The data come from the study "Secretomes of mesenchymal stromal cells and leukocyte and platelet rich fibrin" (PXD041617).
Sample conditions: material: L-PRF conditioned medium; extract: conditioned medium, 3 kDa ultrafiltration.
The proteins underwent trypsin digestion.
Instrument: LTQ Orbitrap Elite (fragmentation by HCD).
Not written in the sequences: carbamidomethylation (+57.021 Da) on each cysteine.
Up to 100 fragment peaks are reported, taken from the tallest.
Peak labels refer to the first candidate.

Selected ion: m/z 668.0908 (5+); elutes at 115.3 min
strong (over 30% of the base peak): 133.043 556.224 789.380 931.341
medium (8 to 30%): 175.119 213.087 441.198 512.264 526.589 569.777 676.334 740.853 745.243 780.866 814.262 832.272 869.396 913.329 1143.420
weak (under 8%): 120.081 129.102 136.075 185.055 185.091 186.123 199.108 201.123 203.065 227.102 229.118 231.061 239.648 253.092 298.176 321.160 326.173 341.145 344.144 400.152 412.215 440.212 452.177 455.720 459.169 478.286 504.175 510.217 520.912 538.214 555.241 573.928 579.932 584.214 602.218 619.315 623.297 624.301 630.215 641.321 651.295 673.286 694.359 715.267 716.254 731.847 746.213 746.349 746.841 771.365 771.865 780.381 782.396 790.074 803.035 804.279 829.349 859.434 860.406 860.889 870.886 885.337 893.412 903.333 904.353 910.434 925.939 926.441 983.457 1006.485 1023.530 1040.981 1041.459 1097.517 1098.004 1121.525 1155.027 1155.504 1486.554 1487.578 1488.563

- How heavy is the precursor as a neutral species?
  The value is 3335.418 Da, the product of (m/z − 1.00728) and 5.

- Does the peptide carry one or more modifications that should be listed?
  None to report.

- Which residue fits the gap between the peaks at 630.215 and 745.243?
  Between the peaks lies a gap of 115.028, matching aspartate (D), for which the residue mass is 115.027.

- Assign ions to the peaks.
  y1 = 175.119, y3 = 478.286, y3++ = 239.648, y5 = 694.359, y7 = 910.434, y7++ = 455.720, y8++ = 512.264, y9++ = 569.777, y10++ = 619.315, y11++ = 676.334, y12++ = 740.853, y13++ = 789.380, y13+++ = 526.589, y14++ = 869.396, y14+++ = 579.932, y15++ = 925.939, y16++ = 983.457, y19++ = 1155.027, b2 = 231.061, b5 = 630.215, b6 = 745.243, b7 = 832.272, b8 = 931.341, b10 = 1143.420, b13 = 1486.554, y7-NH3 = 893.412, y8-NH3 = 1006.485, y9-NH3 = 1121.525, y12-H2O++ = 731.847, y13-H2O++ = 780.381, y13-NH3++ = 780.866, y14-NH3++ = 860.889, b7-H2O = 814.262, b8-H2O = 913.329, a2 = 203.065, a5 = 602.218, a7 = 804.279, internal PD-CO = 185.091, internal PE-CO = 199.108, internal IS = 201.123, internal PD = 213.087, internal PE = 227.102, internal DI = 229.118, internal DH = 253.092, internal PDI = 326.173, internal PEN = 341.145, internal DID = 344.144, internal PENV = 440.212, internal PDID = 441.198, internal DIDD = 459.169, internal DDIC = 504.175, internal PENVD = 555.241, internal PDIDD = 556.224, F immonium = 120.081, C(cam) immonium = 133.043, y15++ isotope = 926.441

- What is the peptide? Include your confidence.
  DDFDHDSVPDIDDICPENVDISETDFRR [0.99]

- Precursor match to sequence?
  Compared with the calculated m/z (668.0905), the error amounts to +0.5 ppm.

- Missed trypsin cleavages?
  Yes: after R27 (1 in all).

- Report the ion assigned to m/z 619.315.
  At m/z 619.315: y10++, corresponding to the last 10 residues (VDISETDFRR), charge 2+.

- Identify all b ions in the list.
  b2, b5, b6, b7, b8, b10 and b13.